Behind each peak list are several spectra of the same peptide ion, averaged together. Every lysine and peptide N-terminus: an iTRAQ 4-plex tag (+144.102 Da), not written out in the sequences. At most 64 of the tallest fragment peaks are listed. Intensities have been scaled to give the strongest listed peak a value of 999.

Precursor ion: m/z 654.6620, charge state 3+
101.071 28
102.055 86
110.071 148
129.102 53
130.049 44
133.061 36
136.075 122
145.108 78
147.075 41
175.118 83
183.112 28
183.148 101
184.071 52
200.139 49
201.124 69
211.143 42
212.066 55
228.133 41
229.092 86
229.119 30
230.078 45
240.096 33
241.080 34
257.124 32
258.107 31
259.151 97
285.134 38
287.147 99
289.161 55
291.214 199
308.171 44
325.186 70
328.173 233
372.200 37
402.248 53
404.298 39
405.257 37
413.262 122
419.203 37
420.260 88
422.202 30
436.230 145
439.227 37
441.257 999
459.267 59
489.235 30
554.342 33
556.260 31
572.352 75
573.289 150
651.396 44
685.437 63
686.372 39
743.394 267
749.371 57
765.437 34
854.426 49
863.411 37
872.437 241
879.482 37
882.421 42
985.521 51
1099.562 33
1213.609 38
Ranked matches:
- NS(+79.97)IPINNLEGLHFNR - confident, 99%
Mods: phosphorylation on S2 | Formula: C80[13C]3H133N25[15N]O27P | Explained intensity: 70% | Stretches of unproven order: S2-I5
Peak annotations:
- Imm-E, 102.055
- Imm-H, 110.071
- cleaved tag, 145.108
- y1, 175.118
- IP-CO internal, 183.148
- IN-CO internal, 200.139
- IP internal, 211.143
- IN internal, 228.133
- NN internal, 229.092
- b1, 259.151
- HF internal, 285.134
- y4 2+, 287.147
- y2, 289.161
- GLH internal, 308.171
- PIN internal, 325.186
- b2-H3PO4, 328.173
- y6 2+, 372.200
- y3-NH3, 419.203
- y3, 436.230
- PINN internal, 439.227
- b3-H3PO4, 441.257
- y4-NH3, 556.260
- y4, 573.289
- b5-H3PO4, 651.396
- y5, 686.372
- y6, 743.394
- b5, 749.371
- b6-H3PO4, 765.437
- y7-H2O, 854.426
- b6, 863.411
- y7, 872.437
- b7-H3PO4, 879.482
- y8, 985.521
- y9, 1099.562
- y10, 1213.609

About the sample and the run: The sample was sourced from Plasmodium falciparum. Fragment ions were generated by HCD.